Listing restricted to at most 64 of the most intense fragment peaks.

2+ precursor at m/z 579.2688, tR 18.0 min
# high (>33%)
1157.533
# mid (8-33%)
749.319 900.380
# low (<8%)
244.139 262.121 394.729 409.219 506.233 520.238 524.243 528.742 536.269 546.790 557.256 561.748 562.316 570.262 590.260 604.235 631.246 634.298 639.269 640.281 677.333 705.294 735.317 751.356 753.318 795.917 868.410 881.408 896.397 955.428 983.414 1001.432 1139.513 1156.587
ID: TRFNDDFSR (99%)
Elemental formula: C49H72N16O17
Calculated mass: 1156.5261 Da
Bonds covered: 8 of 8
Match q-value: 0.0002
From protein: Beta-galactosidase (lacZ, P00722)
Residues: 230-238
Organism: Escherichia coli
Observed mass: 1156.523 Da
Peak assignments: [(244.139, "y2-18"), (409.219, "y3"), (506.233, "y4-18"), (520.238, "y8-17^2+"), (524.243, "y4"), (528.742, "y8^2+"), (570.262, "p-18^2+"), (634.298, "b5"), (639.269, "y5"), (735.317, "y6-18"), (749.319, "b6"), (753.318, "y6"), (896.397, "b7"), (900.380, "y7"), (955.428, "a8"), (983.414, "b8"), (1157.533, "p")]

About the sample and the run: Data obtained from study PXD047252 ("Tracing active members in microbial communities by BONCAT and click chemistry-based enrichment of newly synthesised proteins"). Species listed for the study: Saccharomyces cerevisiae and Escherichia coli str. K-12 substr. W3110. Sample conditions: extract: newly synthesised protein eluate (amino acid-blocked streptavidin beads). The enzyme used for digestion was trypsin. Instrument = Bruker Daltonics timsTOF series.